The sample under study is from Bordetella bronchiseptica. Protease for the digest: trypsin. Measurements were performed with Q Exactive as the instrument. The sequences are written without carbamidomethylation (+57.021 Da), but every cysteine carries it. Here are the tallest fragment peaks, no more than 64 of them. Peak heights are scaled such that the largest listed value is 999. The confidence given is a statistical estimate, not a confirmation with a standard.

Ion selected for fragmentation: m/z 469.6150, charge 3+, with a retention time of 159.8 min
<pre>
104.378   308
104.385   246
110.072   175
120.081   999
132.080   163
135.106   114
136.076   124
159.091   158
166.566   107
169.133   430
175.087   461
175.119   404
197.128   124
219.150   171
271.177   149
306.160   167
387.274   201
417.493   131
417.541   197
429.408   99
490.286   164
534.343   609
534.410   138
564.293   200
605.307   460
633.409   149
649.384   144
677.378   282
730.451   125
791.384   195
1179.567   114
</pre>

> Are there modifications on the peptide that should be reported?
Modifications to report: none.

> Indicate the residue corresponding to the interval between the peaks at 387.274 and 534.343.
A difference of 147.069 is observed; it matches phenylalanine (F), residue mass 147.068.

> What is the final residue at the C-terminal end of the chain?
Arginine [R].

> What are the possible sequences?
ALNHAGIPVFVIR - almost certain

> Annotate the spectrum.
y1 175.119 | y3 387.274 | y4 534.343 | y5 633.409 | b6 564.293 | b7 677.378 | a3 271.177 | a7 649.384 | internal PV-CO 169.133 | internal PV 197.128 | immonium H 110.072 | immonium F 120.081

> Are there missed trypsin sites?
Count: 0.